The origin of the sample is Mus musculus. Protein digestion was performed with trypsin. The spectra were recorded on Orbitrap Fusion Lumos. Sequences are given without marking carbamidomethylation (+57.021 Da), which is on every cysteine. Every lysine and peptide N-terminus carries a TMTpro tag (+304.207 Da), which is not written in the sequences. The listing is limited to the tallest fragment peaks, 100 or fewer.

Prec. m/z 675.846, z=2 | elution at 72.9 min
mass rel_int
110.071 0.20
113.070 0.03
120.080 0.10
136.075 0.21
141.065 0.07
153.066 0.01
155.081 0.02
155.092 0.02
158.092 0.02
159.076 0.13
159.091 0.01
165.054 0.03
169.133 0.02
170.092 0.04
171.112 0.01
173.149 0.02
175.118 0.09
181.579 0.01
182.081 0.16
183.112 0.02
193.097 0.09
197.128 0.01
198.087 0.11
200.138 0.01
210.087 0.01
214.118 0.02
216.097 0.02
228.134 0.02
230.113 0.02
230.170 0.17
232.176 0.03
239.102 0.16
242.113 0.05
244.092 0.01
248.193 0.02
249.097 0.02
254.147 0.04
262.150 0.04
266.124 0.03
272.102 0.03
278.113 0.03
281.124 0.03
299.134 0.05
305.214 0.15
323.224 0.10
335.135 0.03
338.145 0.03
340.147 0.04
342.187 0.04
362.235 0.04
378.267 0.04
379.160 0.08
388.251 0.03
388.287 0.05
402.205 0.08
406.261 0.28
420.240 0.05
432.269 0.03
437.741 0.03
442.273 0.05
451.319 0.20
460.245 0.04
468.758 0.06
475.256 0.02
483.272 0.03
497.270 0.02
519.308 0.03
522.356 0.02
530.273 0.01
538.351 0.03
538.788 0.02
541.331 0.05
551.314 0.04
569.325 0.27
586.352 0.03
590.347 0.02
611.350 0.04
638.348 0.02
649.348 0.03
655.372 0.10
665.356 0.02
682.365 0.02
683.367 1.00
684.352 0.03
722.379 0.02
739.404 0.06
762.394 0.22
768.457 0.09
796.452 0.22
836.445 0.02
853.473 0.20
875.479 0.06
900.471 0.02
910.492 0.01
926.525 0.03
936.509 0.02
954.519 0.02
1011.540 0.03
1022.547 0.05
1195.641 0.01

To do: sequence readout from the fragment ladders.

Taking the precursor at m/z 675.846 with its charge of 2+, we get a neutral mass of 1349.677 Da.

Reading from the C-terminal end, the y series starts at water plus a proton (19.018):
y1 182.081: +163.063 = Y
y2 239.102: +57.021 = G
y3 340.147: +101.045 = T
Last y -> MH+ (whole peptide): 1010.54 = an unassigned stretch

b ladder from the N-terminus, baseline proton = 1.007:
b1 406.261: +405.254 = T with the terminal +304.21
b2 569.325: +163.064 = Y
b3 683.367: +114.042 = N
b4 796.452: +113.085 = L/I
b5 853.473: +57.021 = G
b6 954.519: +101.046 = T
b7 1011.540: +57.021 = G
Last b -> MH+ - H2O (whole peptide): 321.13 = an unassigned stretch

Peptide match TYNLGTGTGY; calc. mass 1349.679 Da. Caveat: nothing in these steps tells L from I.

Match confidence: 99%
Ions assigned: Imm-Y 136.075, internal GT-H2O 141.065, internal GT 159.076, internal LG 171.112, y1 182.081, internal GTG-H2O 198.087, internal NL-CO 200.138, internal GTG 216.097, internal NL 228.134, y2 239.102, internal YN 278.113, cleaved tag 305.214, y3 340.147, a1 378.267, y4-H2O 379.160, b1 406.261, a2 541.331, b2-H2O 551.314, b2 569.325, a3 655.372, b3-H2O 665.356, b3 683.367, a4 768.457, b4 796.452, b5-NH3 836.445, b5 853.473, a6 926.525, b6-H2O 936.509, b6 954.519, b7 1011.540